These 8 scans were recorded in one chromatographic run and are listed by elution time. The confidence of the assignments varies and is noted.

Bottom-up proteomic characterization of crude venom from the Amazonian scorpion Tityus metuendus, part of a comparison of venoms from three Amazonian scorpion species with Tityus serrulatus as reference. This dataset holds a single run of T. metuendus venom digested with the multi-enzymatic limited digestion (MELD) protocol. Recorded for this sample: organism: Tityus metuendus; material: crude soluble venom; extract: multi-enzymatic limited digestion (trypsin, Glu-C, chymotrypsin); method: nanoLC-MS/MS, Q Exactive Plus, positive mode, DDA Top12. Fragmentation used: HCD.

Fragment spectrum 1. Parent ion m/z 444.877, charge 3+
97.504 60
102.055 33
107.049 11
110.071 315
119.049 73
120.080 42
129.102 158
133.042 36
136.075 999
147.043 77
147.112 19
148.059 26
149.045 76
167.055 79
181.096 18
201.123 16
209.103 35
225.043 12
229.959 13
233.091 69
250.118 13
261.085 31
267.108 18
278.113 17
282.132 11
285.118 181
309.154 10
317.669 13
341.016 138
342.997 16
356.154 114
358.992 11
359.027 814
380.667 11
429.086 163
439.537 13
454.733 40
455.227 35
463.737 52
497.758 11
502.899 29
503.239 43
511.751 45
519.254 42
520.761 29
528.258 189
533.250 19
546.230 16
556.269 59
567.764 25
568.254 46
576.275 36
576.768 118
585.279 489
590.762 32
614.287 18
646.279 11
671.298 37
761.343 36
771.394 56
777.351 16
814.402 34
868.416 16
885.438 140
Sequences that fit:
1. YNERVDTVAHE	0.99
Bonds covered: 10 of 10; Neutral mass: 1331.609 Da
Peak assignments: 102.055 -> immonium E, 110.071 -> immonium H, 136.075 -> immonium Y, 148.059 -> y1, 201.123 -> int. TV, 209.103 -> int. AH, 250.118 -> a2, 261.085 -> b2-17, 267.108 -> y2-18, 278.113 -> b2, 282.132 -> b4^2+, 285.118 -> y2, 356.154 -> y3, 380.667 -> b6-17^2+, 454.733 -> y8-18^2+, 455.227 -> y4, 463.737 -> y8^2+, 519.254 -> y9-18^2+, 528.258 -> y9^2+, 546.230 -> b4-17, 556.269 -> y5, 576.275 -> y10-18^2+, 576.768 -> y10-17^2+, 585.279 -> y10^2+, 671.298 -> y6, 777.351 -> b6

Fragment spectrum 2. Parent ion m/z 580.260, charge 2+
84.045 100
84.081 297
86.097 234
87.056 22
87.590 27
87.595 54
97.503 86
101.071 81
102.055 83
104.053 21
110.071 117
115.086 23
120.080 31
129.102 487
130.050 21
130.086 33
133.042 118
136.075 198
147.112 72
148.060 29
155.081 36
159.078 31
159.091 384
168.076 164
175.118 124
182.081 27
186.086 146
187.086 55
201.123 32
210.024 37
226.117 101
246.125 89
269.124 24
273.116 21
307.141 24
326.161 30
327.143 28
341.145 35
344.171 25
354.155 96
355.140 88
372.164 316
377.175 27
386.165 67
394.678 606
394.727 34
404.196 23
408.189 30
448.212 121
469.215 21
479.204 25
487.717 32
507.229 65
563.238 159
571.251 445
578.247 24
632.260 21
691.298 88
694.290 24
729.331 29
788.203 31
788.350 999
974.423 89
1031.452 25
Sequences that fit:
1. QGWPQDASDR	0.99
Bonds covered: 8 of 9; Neutral mass: 1158.505 Da
Peak assignments: 84.045 -> immonium Q-17, 101.071 -> a1, 159.091 -> immonium W, 168.076 -> b2-18, 175.118 -> y1, 186.086 -> b2, 226.117 -> int. PQ, 273.116 -> y2-17, 341.145 -> int. PQD, 344.171 -> a3, 354.155 -> b3-18, 355.140 -> b3-17, 372.164 -> b3, 377.175 -> y3, 386.165 -> y7-17^2+, 394.678 -> y7^2+, 448.212 -> y4, 469.215 -> b4, 479.204 -> y8-17^2+, 487.717 -> y8^2+, 563.238 -> y5, 571.251 -> p-18^2+, 691.298 -> y6, 694.290 -> b6-18, 788.350 -> y7, 974.423 -> y8, 1031.452 -> y9

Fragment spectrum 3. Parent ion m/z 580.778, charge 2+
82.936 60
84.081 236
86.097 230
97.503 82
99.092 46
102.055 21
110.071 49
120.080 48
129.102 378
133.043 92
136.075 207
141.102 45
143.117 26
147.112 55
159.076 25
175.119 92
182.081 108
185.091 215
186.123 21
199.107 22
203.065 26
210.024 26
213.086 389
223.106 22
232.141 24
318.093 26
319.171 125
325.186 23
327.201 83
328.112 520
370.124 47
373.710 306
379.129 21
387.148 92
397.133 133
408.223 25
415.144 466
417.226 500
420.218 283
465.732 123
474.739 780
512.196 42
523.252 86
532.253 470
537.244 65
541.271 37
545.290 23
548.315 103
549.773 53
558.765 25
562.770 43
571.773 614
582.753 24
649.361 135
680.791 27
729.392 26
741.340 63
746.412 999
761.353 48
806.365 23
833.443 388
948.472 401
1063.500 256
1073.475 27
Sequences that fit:
1. PDDSPTKTSGR	0.98
Bonds covered: 10 of 10; Neutral mass: 1159.541 Da
Peak assignments: 84.081 -> immonium K-17, 175.119 -> y1, 185.091 -> a2, 199.107 -> int. PT, 203.065 -> int. DS, 213.086 -> b2, 232.141 -> y2, 318.093 -> int. DDS, 319.171 -> y3, 325.186 -> y6^2+, 327.201 -> int. PTK, 328.112 -> b3, 373.710 -> y7^2+, 387.148 -> a4, 397.133 -> b4-18, 408.223 -> y8-18^2+, 415.144 -> b4, 417.226 -> y8^2+, 420.218 -> y4, 465.732 -> y9-18^2+, 474.739 -> y9^2+, 512.196 -> b5, 523.252 -> y10-18^2+, 532.253 -> y10^2+, 548.315 -> y5, 571.773 -> p-18^2+, 649.361 -> y6, 729.392 -> y7-17, 741.340 -> b7, 746.412 -> y7, 833.443 -> y8, 948.472 -> y9, 1063.500 -> y10

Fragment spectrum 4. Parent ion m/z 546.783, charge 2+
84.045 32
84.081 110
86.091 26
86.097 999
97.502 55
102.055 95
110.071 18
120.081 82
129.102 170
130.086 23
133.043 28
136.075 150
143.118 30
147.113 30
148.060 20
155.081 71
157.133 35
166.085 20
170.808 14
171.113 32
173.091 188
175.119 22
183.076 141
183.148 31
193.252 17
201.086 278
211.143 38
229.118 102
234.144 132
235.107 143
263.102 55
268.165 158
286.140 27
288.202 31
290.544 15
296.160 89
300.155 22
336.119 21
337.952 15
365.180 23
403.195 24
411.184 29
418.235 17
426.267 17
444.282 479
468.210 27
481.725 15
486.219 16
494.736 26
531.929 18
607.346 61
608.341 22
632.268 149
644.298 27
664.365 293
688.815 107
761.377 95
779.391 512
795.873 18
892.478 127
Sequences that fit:
1. EALDGYPLSK	0.75
2. EAIDGYPLSK	0.25
Leucine and isoleucine cannot be told apart here.
Neutral mass: 1091.551 Da
Peak assignments for the leading candidate: 84.045 -> immonium E-18, 84.081 -> immonium K-17, 86.097 -> immonium L/I, 102.055 -> a1, 129.102 -> y1-18, 130.086 -> y1-17, 136.075 -> immonium Y, 147.113 -> y1, 173.091 -> a2, 183.076 -> b2-18, 183.148 -> int. PL-28, 201.086 -> b2, 211.143 -> int. PL, 229.118 -> int. LD, 234.144 -> y2, 286.140 -> int. LDG, 296.160 -> b3-18, 300.155 -> int. ALD, 336.119 -> int. DGY, 411.184 -> b4-18, 426.267 -> y4-18, 444.282 -> y4, 468.210 -> b5-18, 486.219 -> b5, 607.346 -> y5, 664.365 -> y6, 761.377 -> y7-18, 779.391 -> y7, 892.478 -> y8

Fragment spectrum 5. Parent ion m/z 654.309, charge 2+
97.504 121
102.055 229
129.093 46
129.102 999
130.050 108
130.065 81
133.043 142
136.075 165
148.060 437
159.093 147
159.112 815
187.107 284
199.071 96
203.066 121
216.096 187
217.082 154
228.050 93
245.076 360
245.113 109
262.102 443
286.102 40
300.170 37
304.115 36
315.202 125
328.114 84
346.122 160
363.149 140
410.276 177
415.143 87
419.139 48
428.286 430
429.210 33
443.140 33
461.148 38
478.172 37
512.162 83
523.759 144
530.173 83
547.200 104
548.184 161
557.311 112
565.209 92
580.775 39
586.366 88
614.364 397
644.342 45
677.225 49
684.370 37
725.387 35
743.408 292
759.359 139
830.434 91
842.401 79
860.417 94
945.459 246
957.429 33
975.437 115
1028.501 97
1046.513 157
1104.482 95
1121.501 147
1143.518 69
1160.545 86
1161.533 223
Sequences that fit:
1. SVKLWESDTNE	0.99
Bonds covered: 9 of 10; Neutral mass: 1306.603 Da
Peak assignments: 102.055 -> immonium E, 130.050 -> y1-18, 148.060 -> y1, 159.093 -> immonium W, 159.112 -> a2, 187.107 -> b2, 199.071 -> int. ES-18, 203.066 -> int. SD, 216.096 -> int. TN, 217.082 -> int. ES, 245.076 -> y2-17, 262.102 -> y2, 286.102 -> int. SDT-18, 300.170 -> int. LW, 304.115 -> int. SDT, 315.202 -> b3, 346.122 -> y3-17, 363.149 -> y3, 410.276 -> b4-18, 428.286 -> b4, 429.210 -> int. LWE, 461.148 -> y4-17, 478.172 -> y4, 523.759 -> b9^2+, 547.200 -> y5-18, 548.184 -> y5-17, 565.209 -> y5, 580.775 -> b10^2+, 586.366 -> a5, 614.364 -> b5, 677.225 -> y6-17, 725.387 -> b6-18, 743.408 -> b6, 830.434 -> b7, 945.459 -> b8, 1028.501 -> b9-18, 1046.513 -> b9, 1104.482 -> y9-17, 1121.501 -> y9, 1143.518 -> b10-17, 1160.545 -> b10

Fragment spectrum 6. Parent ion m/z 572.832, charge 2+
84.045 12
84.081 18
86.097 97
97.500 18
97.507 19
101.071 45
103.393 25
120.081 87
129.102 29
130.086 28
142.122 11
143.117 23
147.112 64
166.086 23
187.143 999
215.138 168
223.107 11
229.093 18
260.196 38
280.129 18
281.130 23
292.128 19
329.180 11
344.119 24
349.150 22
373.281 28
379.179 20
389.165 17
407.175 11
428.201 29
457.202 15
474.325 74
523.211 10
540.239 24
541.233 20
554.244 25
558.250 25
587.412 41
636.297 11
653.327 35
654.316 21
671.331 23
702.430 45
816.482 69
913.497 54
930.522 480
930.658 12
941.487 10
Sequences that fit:
1. TINNDITLLK	0.99
Bonds covered: 8 of 9; Neutral mass: 1143.649 Da
Peak assignments: 84.081 -> immonium K-17, 86.097 -> immonium L/I, 129.102 -> y1-18, 130.086 -> y1-17, 147.112 -> y1, 187.143 -> a2, 215.138 -> b2, 229.093 -> int. NN, 260.196 -> y2, 329.180 -> b3, 344.119 -> int. NND, 373.281 -> y3, 457.202 -> int. INND, 474.325 -> y4, 540.239 -> b5-18, 558.250 -> b5, 587.412 -> y5, 653.327 -> b6-18, 654.316 -> b6-17, 671.331 -> b6, 702.430 -> y6, 816.482 -> y7, 913.497 -> y8-17, 930.522 -> y8

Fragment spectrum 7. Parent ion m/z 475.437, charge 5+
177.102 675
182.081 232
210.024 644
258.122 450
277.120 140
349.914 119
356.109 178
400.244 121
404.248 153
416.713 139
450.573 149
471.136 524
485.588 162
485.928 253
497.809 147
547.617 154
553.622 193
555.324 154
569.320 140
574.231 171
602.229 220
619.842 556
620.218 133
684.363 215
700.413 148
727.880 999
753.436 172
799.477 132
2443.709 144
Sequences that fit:
1. EEDDLLGFSEEDLKAIKEHR	0.90
Bonds covered: 9 of 19; Neutral mass: 2372.149 Da
Peak assignments: 356.109 -> b3-18, 471.136 -> b4-18, 485.588 -> y12^3+, 497.809 -> y8^2+, 553.622 -> y14^3+, 555.324 -> y9^2+, 569.320 -> y4, 574.231 -> a5, 602.229 -> b5, 619.842 -> y10^2+, 684.363 -> y11^2+, 727.880 -> y12^2+, 753.436 -> y6

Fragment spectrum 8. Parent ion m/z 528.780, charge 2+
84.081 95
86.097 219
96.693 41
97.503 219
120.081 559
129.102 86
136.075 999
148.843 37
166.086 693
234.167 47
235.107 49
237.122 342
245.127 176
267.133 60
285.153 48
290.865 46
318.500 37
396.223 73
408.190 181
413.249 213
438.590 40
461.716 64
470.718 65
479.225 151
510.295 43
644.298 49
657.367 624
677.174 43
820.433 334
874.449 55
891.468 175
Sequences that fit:
1. KNAVPFYAF	0.95
Bonds covered: 4 of 8; Neutral mass: 1055.545 Da
Peak assignments: 84.081 -> immonium K-17, 120.081 -> immonium F, 136.075 -> immonium Y, 166.086 -> y1, 235.107 -> int. YA, 237.122 -> y2, 245.127 -> int. PF, 285.153 -> int. NAV, 396.223 -> b4-17, 408.190 -> int. PFY, 413.249 -> b4, 479.225 -> int. PFYA, 657.367 -> b6, 820.433 -> b7, 874.449 -> b8-17, 891.468 -> b8